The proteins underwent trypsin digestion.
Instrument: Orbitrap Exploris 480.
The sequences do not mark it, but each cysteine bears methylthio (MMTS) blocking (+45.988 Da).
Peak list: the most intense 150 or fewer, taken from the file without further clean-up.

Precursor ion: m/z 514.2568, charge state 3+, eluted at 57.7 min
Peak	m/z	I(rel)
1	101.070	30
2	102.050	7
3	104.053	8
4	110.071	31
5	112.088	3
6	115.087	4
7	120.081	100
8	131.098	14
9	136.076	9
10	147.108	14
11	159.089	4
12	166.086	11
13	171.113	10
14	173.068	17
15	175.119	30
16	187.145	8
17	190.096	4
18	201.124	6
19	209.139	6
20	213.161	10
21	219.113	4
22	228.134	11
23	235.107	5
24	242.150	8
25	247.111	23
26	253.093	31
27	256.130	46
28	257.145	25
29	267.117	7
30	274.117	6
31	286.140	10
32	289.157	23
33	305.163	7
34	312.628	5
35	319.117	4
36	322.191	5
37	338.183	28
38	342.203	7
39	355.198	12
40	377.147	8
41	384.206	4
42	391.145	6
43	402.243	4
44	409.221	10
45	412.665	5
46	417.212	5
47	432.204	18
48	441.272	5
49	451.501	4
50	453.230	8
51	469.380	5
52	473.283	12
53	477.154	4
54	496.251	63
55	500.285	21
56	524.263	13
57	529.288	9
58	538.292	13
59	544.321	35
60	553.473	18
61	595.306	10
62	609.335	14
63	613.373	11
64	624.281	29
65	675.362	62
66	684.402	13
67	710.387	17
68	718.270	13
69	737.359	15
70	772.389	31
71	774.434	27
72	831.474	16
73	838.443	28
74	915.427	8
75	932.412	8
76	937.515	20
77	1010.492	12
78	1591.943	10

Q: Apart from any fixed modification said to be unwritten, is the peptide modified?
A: No modifications to list.

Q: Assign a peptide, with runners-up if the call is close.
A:
* GDFFHVQTLSSFR (prob. 99%)

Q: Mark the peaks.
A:
mz,ion
101.070,imm. Q
110.071,imm. H
112.088,imm. R-NH3
120.081,imm. F
175.119,y1
305.163,y2-NH3
322.191,y2
384.206,internal-FHV
409.221,y3
432.204,internal-FFH
496.251,y4
609.335,y5
710.387,y6
838.443,y7
932.412,b8
937.515,y8

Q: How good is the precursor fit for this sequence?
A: The theoretical value, m/z 514.2563, yields a relative error of +1.0 ppm.